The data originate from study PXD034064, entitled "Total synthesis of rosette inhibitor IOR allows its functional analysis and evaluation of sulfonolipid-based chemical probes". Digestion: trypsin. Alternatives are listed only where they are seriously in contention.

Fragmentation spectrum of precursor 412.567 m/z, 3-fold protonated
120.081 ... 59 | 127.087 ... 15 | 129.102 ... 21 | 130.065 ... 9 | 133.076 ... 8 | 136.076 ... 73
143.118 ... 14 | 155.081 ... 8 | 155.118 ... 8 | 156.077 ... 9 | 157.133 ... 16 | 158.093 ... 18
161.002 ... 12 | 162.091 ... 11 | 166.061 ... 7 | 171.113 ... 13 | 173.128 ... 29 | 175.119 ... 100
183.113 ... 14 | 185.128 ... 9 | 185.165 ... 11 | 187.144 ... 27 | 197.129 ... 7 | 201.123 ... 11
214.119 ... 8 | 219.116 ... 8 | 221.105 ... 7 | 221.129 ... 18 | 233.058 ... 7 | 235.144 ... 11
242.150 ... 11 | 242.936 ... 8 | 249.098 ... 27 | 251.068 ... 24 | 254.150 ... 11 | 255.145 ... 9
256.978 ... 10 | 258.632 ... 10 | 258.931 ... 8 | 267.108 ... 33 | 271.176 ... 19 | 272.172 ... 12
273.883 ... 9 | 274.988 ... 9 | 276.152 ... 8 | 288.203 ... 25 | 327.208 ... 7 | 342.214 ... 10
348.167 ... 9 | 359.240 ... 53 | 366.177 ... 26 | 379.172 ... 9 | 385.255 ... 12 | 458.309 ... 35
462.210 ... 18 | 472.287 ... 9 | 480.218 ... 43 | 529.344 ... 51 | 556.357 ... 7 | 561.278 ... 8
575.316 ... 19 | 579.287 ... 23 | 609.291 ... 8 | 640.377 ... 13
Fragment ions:
ion	m/z
y1	175.119
y2	288.203
y3	359.240
y4	458.309
y5	529.344
b2	267.108
b3	366.177
b4	480.218
b5	579.287
y1-NH3	158.093
y2-NH3	271.176
y3-NH3	342.214
y6-NH3	640.377
b2-H2O	249.098
b3-H2O	348.167
b4-H2O	462.210
b5-H2O	561.278
int. AV-CO	143.118
int. AI-CO	157.133
int. AV	171.113
int. AI	185.128
int. VN	214.119
int. AVA	242.150
Shortlist: {"EHVNVQAVAIR": 0.99}
Mods: none
Molecular formula: C53H90N18O16
Monoisotopic mass: 1234.6782 Da
Bond coverage: 9 of 10
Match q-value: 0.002
Source protein: Intraflagellar transport protein 122 homolog (PTSG_11988, F2U4R0)
Measured neutral mass: 1234.679 Da
Order taken from the database: E1-H2